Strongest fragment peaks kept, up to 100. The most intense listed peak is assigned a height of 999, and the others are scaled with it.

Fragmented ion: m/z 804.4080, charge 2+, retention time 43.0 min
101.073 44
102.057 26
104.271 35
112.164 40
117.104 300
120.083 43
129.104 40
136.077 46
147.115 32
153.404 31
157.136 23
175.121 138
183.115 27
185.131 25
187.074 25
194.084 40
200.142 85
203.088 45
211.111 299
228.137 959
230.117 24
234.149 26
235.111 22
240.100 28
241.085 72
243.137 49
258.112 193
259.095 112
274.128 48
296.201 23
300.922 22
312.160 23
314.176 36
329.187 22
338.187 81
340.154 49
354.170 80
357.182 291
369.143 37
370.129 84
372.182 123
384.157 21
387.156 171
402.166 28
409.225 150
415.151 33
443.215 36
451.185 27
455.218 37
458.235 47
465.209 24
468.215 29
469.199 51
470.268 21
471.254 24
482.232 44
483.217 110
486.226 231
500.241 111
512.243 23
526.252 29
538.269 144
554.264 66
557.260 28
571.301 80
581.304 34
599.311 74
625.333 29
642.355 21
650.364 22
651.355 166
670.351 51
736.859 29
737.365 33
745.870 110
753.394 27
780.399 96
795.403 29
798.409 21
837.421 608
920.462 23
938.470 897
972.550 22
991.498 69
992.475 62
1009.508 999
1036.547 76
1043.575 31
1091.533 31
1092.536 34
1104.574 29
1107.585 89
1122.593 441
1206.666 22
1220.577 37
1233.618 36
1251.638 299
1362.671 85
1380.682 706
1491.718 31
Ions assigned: y(1) = 175.12 | y(2) = 338.19 | y(3) = 409.23 | y(4) = 538.27 | y(5) = 651.36 | y(6) = 780.40 | y(7) = 837.42 | y(8) = 938.47 | y(9) = 1009.51 | y(10) = 1122.59 | y(11) = 1251.64 | y(12) = 1380.68 | b(2) = 228.14 | b(3) = 357.18 | b(4) = 486.23 | b(5) = 599.31 | b(6) = 670.35 | y(8)-H2O = 920.46 | y(9)-H2O = 991.50 | y(9)-NH3 = 992.48 | y(10)-H2O = 1104.57 | y(11)-H2O = 1233.62 | y(12)-H2O = 1362.67 | y(13)-NH3 = 1491.72 | y(13)-H2O++ = 745.87 | b(2)-NH3 = 211.11 | b(3)-NH3 = 340.15 | b(4)-H2O = 468.22 | b(4)-NH3 = 469.20 | b(5)-H2O = 581.30 | b(7)-H2O = 753.39 | a(2) = 200.14 | a(3) = 329.19 | a(6) = 642.36 | p-H2O++ = 795.40 | LA-CO internal = 157.14 | LA internal = 185.13 | GE internal = 187.07 | ATG internal = 230.12 | AY internal = 235.11 | QE-H2O internal = 240.10 | EE-H2O internal = 241.09 | EL internal = 243.14 | QE internal = 258.11 | EE internal = 259.10 | ELA internal = 314.18 | EEL-H2O internal = 354.17 | QEE-H2O internal = 369.14 | EEL internal = 372.18 | QEE internal = 387.16 | QEEL internal = 500.24 | imm. Q = 101.07 | imm. E = 102.06 | imm. Y = 136.08
Rank 1: VQEELATGEIEAYR
Reliability: 0.99
Molecular formula: C69H110N18O26; Precursor error: +10.9 ppm; Explained intensity: 81%; Species: Carnobacterium divergens; Measured neutral mass: 1606.801 Da; Order not shown by the fragments: V1-Q2

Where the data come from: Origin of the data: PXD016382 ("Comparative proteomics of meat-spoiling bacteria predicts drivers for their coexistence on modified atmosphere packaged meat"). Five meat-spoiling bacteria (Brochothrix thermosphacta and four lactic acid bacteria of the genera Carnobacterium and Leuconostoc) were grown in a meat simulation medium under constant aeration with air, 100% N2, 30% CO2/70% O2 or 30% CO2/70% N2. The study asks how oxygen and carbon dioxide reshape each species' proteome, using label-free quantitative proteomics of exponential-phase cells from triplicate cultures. Experimental condition: material: bacterial cells; medium: meat simulation medium; time: exponential growth phase. Digestion: trypsin. Acquisition: HCD on Q Exactive HF-X.